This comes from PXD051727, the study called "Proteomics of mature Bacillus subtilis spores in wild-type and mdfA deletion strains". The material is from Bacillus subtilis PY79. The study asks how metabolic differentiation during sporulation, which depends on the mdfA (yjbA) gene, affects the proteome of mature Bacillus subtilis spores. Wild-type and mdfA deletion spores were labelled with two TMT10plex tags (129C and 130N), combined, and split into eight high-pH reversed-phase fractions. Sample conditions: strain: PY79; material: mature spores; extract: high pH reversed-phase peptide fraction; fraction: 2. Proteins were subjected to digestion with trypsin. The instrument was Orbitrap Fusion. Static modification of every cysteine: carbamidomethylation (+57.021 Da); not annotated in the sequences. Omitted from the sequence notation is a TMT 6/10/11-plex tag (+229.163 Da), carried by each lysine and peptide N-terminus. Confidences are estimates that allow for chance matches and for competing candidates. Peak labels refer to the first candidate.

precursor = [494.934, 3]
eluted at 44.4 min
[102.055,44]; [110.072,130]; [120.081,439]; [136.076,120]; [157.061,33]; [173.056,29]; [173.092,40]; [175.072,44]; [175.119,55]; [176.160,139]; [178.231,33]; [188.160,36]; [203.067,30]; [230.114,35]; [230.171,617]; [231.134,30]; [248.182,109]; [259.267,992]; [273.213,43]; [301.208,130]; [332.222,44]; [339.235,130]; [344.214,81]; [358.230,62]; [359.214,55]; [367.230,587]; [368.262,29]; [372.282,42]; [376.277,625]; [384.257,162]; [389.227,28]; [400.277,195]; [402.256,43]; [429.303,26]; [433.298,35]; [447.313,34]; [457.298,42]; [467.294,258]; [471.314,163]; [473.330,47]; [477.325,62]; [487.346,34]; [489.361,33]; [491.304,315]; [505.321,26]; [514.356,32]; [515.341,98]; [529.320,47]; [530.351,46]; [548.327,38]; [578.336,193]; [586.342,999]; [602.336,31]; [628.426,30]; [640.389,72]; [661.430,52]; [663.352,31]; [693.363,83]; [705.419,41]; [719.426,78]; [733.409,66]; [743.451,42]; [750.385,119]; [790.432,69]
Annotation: 376.28 is y1 +K; 491.30 is y2 +D; 578.34 is y3 +S; 693.36 is y4 +N(deam); 750.39 is y5 +G; 301.21 is b1 +A; 400.28 is b2 +V; 471.31 is b3 +A; 586.34 is b4 +D; 733.41 is b5 +F; 790.43 is b6 +G; 273.21 is a1; 372.28 is a2; 705.42 is a5; 173.06 is int. GN(deam); 175.07 is int. N(deam)S-CO; 203.07 is int. N(deam)S; 120.08 is imm F; 230.17 is whole tag
Best hit: AVADFGN(deam)SDK (99%)
PTMs: deamidation on N7; Elemental formula: C59[13C]8H105N13[15N]2O22; Calculated mass: 1481.7768 Da; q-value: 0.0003; Measured neutral mass: 1481.780 Da; Order not shown by the fragments: none